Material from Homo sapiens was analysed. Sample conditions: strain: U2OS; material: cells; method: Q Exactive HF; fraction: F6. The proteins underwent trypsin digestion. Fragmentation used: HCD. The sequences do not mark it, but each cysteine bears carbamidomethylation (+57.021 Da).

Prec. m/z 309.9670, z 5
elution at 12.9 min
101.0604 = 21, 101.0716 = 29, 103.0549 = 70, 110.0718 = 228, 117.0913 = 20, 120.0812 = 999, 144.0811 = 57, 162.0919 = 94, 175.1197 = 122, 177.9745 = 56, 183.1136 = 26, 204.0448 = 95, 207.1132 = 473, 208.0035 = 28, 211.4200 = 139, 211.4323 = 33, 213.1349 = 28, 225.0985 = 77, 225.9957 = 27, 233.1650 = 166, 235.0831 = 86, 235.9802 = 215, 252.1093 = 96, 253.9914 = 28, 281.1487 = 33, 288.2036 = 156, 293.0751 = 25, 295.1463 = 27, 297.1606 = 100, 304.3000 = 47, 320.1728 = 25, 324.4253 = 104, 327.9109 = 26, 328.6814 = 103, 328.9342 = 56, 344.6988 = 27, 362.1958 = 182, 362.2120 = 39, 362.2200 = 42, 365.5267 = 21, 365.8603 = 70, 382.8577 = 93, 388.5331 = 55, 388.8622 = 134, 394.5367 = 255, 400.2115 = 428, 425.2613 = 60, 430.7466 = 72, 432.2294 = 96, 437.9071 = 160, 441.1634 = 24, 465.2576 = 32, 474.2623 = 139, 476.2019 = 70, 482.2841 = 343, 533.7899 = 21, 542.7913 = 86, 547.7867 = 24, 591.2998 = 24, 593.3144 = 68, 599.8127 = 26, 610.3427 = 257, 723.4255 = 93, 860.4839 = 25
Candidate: SFINHSHLQGHLR
How sure: 0.99
Mods: none
Molecular formula: C68H104N24O18
Calculated monoisotopic mass: 1544.7960 Da
Bond coverage: 11 of 12
Species: Homo sapiens
Order not shown by the fragments: S1-F2
Identified fragments:
101.0604 = 21 <?>, 101.0716 = 29 <immonium Q>, 103.0549 = 70 <?>, 110.0718 = 228 <immonium H>, 117.0913 = 20 <?>, 120.0812 = 999 <immonium F>, 144.0811 = 57 <?>, 162.0919 = 94 <?>, 175.1197 = 122 <y1>, 177.9745 = 56 <?>, 183.1136 = 26 <?>, 204.0448 = 95 <?>, 207.1132 = 473 <a2>, 208.0035 = 28 <?>, 211.4200 = 139 <?>, 211.4323 = 33 <?>, 213.1349 = 28 <y3(2+)>, 225.0985 = 77 <int(HS)>, 225.9957 = 27 <?>, 233.1650 = 166 <?>, 235.0831 = 86 <?>, 235.9802 = 215 <?>, 252.1093 = 96 <int(NH)>, 253.9914 = 28 <?>, 281.1487 = 33 <?>, 288.2036 = 156 <y2>, 293.0751 = 25 <?>, 295.1463 = 27 <?>, 297.1606 = 100 <y5-NH3(2+)>, 304.3000 = 47 <?>, 320.1728 = 25 <?>, 324.4253 = 104 <?>, 327.9109 = 26 <?>, 328.6814 = 103 <?>, 328.9342 = 56 <?>, 344.6988 = 27 <?>, 362.1958 = 182 <y9(3+)>, 362.2120 = 39 <?>, 362.2200 = 42 <y6(2+)>, 365.5267 = 21 <?>, 365.8603 = 70 <?>, 382.8577 = 93 <?>, 388.5331 = 55 <?>, 388.8622 = 134 <?>, 394.5367 = 255 <?>, 400.2115 = 428 <y10(3+)>, 425.2613 = 60 <y3>, 430.7466 = 72 <y7(2+)>, 432.2294 = 96 <?>, 437.9071 = 160 <y11(3+)>, 441.1634 = 24 <?>, 465.2576 = 32 <y4-NH3>, 474.2623 = 139 <y8(2+)>, 476.2019 = 70 <int(NHSH)>, 482.2841 = 343 <y4>, 533.7899 = 21 <y9-H2O(2+)>, 542.7913 = 86 <y9(2+)>, 547.7867 = 24 <?>, 591.2998 = 24 <y10-NH3(2+)>, 593.3144 = 68 <y5-NH3>, 599.8127 = 26 <y10(2+)>, 610.3427 = 257 <y5>, 723.4255 = 93 <y6>, 860.4839 = 25 <y7>